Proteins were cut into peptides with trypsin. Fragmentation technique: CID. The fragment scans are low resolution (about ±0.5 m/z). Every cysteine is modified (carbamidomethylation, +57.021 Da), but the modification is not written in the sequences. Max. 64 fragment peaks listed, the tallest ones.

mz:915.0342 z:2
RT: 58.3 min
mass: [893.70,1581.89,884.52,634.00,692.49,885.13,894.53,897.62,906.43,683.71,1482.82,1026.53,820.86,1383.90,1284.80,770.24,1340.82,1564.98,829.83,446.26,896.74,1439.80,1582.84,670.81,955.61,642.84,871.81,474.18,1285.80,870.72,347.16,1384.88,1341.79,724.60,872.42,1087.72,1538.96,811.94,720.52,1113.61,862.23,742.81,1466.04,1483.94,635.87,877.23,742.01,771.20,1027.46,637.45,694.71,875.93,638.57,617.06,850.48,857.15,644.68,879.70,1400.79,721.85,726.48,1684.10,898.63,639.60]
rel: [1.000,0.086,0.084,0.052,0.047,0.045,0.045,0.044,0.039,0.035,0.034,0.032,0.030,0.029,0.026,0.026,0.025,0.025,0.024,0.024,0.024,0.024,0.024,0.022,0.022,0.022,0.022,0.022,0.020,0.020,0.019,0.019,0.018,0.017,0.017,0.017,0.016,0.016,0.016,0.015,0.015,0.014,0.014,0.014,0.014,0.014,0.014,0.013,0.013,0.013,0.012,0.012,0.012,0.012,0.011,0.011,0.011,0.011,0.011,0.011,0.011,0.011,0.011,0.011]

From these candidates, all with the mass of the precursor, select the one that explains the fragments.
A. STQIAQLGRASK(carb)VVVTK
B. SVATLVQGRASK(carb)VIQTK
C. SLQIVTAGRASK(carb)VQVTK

The answer is A, STQIAQLGRASK(carb)VVVTK. Per candidate, the matched b and y ions number 16 for A, 4 for B and 9 for C.

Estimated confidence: 90%
Fragment ions:
- y4, 446.26
- b9, 955.61
- b10, 1026.53
- b11, 1113.61
- b12, 1284.80
- b12++, 642.84
- b13, 1383.90
- b14, 1482.82
- b15, 1581.89
- b15-NH3, 1564.98
- b10 isotope, 1027.46
- b12 isotope, 1285.80
- b13 isotope, 1384.88
- b14 isotope, 1483.94
- b15 isotope, 1582.84